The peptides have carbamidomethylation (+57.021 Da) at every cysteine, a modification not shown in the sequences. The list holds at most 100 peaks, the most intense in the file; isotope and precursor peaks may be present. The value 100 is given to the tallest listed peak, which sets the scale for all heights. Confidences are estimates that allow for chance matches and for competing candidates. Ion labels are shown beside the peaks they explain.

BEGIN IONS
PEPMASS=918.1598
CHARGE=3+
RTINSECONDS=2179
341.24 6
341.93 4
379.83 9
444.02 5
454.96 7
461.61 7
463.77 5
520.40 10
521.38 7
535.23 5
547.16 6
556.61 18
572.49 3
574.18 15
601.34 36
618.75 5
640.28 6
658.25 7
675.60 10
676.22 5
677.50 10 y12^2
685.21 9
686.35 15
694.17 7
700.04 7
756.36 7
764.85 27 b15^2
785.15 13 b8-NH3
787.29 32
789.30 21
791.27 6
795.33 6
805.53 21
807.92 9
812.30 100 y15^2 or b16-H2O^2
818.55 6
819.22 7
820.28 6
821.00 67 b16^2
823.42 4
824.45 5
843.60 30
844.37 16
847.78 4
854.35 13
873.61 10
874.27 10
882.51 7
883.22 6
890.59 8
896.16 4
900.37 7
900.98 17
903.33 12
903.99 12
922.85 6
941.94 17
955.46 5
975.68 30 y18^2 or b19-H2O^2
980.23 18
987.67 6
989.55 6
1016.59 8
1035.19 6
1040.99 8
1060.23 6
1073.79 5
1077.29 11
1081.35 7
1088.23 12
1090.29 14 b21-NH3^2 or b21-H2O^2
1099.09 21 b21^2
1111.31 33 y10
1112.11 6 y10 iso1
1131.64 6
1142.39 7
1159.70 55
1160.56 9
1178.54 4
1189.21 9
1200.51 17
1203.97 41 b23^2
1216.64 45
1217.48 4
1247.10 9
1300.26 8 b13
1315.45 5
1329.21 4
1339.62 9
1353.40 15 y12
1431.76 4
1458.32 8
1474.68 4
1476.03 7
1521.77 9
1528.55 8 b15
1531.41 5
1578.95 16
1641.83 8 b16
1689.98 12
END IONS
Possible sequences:
- VSQGLM[Oxidation]VARGDLGVEIPTEEVPIAQK: 0.90
Chemical formula: C119H202N32O40S
Monoisotopic mass: 2751.4477 Da
From protein: Pyruvate kinase (C8U37_10753, A0A2T5ILI6)
Residues: 236-261
Stretches of unproven order: V1-G13, P17-V21, P22-I23, A24-K26

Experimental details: Species of origin: Trichococcus patagoniensis. Sample details: strain: DSM 18806T; material: cells; treatment: growth at 30 °C; extract: French press lysate, in-gel tryptic digest; fraction: gel slice a. Proteins were proteolysed with trypsin. MS2 spectra: CID, acquired on LTQ Orbitrap. MS2 resolution: low (0.5 m/z tolerance).